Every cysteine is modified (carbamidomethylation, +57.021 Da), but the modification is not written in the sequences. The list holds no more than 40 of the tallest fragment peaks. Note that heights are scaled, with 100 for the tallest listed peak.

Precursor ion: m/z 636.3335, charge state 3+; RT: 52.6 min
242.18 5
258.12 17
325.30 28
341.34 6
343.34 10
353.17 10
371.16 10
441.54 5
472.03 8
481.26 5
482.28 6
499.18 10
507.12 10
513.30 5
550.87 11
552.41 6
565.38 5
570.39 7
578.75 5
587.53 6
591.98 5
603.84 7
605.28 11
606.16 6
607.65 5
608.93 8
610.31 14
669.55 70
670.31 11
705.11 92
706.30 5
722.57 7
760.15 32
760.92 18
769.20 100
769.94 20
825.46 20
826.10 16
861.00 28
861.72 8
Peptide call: ADALQAGASQFETSAAKLK [fairly high, 90%]
Modified residues: none; Elemental formula: C82H135N23O29; Precursor error: -0.5 ppm; Intensity explained: 68%; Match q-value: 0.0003; Precursor neutral mass: 1905.979 Da; Residues the ladder does not order: A1-D2, G7-A8, S9-K19
Interpreted peaks: y11++ = 605.28, y13++ = 669.55, y14++ = 705.11, y15++ = 769.20, y16++ = 825.46, y16+++ = 550.87, y17++ = 861.00, b3+ = 258.12, b4+ = 371.16, b5+ = 499.18, b6+ = 570.39, y2-H2O+ = 242.18, b4-H2O+ = 353.17, b5-H2O+ = 481.26, b5-NH3+ = 482.28, b7-NH3+ = 610.31, b16++ or y15-H2O++ = 760.15

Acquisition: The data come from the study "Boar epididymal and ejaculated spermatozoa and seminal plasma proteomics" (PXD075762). Species of origin: Sus scrofa domesticus. Conditions of this sample: strain: Pietrain; material: epididymal spermatozoa; health: mature fertile; fraction: gel band 18; extract: SDS extraction, SDS-PAGE in-gel tryptic digest. Cleaved with trypsin. Acquisition: CID on LTQ Orbitrap Velos. Expect fragment mass errors of up to 0.5 m/z.